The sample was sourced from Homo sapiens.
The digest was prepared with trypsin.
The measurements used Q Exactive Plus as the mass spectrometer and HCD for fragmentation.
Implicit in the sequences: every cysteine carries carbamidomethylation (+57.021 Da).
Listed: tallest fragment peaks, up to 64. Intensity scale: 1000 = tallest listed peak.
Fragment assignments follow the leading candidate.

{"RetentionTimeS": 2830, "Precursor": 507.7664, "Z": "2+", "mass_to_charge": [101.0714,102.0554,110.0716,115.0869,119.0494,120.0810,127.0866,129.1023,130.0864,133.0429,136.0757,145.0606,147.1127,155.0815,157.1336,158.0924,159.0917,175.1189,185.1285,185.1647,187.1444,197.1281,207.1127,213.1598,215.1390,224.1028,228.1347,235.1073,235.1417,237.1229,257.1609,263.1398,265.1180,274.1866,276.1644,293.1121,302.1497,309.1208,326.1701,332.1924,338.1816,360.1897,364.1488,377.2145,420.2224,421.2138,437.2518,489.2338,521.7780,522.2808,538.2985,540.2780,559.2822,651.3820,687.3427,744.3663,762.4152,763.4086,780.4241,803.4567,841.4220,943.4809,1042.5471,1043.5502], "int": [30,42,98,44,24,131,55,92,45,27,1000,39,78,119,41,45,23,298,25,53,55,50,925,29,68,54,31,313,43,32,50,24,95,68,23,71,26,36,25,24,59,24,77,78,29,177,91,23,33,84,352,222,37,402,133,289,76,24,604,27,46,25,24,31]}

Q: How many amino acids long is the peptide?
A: It has 8 residues.

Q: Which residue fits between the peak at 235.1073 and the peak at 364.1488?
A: The separation is 129.0415, consistent with glutamate (E) at residue mass 129.0426.

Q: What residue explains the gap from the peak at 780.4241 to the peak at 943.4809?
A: The residue mass of tyrosine (Y) is 163.0633, which matches the gap of 163.0568.

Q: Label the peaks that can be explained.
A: immonium Y (136.0757), a2+ (207.1127), y6+ (780.4241), y5+ (651.3820), y4+ (538.2985), b2+ (235.1073), y1+ (175.1189), internal-TY (265.1180), y3+ (437.2518), b3+ (364.1488), y6-H2O+ (762.4152), internal-YE (293.1121), internal-IT (215.1390), y2+ (274.1866), internal-IT-CO (187.1444), y2-NH3+ (257.1609), internal-IT-H2O (197.1281), y1-NH3+ (158.0924), internal-YV-CO (235.1417), immonium E (102.0554), internal-TY-CO (237.1229), y3-NH3+ (420.2224), y7+ (943.4809), internal-YV (263.1398)

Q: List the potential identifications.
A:
1. AYEITYVR - very strong